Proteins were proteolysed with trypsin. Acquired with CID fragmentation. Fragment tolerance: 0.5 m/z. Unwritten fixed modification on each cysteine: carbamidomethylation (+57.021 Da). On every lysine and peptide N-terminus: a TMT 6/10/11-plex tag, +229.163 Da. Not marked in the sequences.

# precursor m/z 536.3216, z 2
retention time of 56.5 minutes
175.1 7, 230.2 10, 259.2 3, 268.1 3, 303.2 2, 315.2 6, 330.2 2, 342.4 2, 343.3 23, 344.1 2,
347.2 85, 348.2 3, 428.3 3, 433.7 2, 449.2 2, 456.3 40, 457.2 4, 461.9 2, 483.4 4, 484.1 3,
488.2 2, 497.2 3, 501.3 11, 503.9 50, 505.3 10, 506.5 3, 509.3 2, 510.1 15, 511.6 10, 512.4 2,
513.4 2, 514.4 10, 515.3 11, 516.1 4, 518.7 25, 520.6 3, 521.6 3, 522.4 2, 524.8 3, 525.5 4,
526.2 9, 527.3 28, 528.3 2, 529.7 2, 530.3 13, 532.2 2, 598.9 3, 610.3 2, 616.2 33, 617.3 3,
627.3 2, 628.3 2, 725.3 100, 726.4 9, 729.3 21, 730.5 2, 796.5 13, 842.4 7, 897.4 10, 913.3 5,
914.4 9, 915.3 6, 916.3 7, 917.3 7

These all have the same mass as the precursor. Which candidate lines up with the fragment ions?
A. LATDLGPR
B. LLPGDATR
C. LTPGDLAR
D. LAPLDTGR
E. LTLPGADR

B: LLPGDATR.

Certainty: 0.99
Assigned peaks:
175.1  y1+
259.2  y2-NH3+
315.2  a1+
330.2  y3-NH3+
343.3  b1+
347.2  y3+
428.3  a2+
456.3  b2+
457.2  b2+ isotope
527.3  prec-H2O++
610.3  b4+
616.2  y6+
617.3  y6+ isotope
725.3  b5+
726.4  b5+ isotope
729.3  y7+
730.5  y7+ isotope
796.5  b6+
897.4  b7+